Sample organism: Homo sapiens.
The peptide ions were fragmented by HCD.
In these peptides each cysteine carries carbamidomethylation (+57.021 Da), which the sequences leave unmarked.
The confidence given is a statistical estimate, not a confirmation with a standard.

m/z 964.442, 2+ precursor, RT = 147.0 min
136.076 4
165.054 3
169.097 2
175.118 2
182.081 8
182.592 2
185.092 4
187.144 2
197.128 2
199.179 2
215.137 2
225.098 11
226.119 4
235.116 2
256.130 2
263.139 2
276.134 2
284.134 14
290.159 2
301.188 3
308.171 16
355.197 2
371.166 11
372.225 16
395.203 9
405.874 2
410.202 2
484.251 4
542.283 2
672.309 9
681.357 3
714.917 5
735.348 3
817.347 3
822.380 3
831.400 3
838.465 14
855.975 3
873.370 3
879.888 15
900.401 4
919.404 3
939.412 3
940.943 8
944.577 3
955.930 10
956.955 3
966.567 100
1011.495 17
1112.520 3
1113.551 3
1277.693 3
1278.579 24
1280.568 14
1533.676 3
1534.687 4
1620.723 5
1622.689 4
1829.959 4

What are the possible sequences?
1. VAHSFNCTPIEGMLSHQ (99%)

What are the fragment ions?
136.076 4 none
165.054 3 none
169.097 2 none
175.118 2 none
182.081 8 none
182.592 2 none
185.092 4 none
187.144 2 none
197.128 2 none
199.179 2 none
215.137 2 none
225.098 11 none
226.119 4 none
235.116 2 none
256.130 2 none
263.139 2 none
276.134 2 none
284.134 14 y2
290.159 2 b3-H2O
301.188 3 none
308.171 16 b3
355.197 2 none
371.166 11 y3
372.225 16 none
395.203 9 b4
405.874 2 none
410.202 2 none
484.251 4 y4
542.283 2 none
672.309 9 y6
681.357 3 none
714.917 5 none
735.348 3 none
817.347 3 none
822.380 3 none
831.400 3 none
838.465 14 none
855.975 3 none
873.370 3 none
879.888 15 none
900.401 4 none
919.404 3 none
939.412 3 none
940.943 8 none
944.577 3 none
955.930 10 precursor-NH3^2
956.955 3 none
966.567 100 none
1011.495 17 y9
1112.520 3 y10
1113.551 3 none
1277.693 3 none
1278.579 24 none
1280.568 14 none
1533.676 3 y13
1534.687 4 y13 isotope
1620.723 5 y14
1622.689 4 none
1829.959 4 none

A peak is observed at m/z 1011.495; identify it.
Peak at m/z 1011.495, assigned y9: the last 9 residues (PIEGMLSHQ), charge 1+.

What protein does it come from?
Proliferation-associated protein 2G4 (PA2G4, Q9UQ80), residues 173 to 189.

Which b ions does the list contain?
b3 and b4.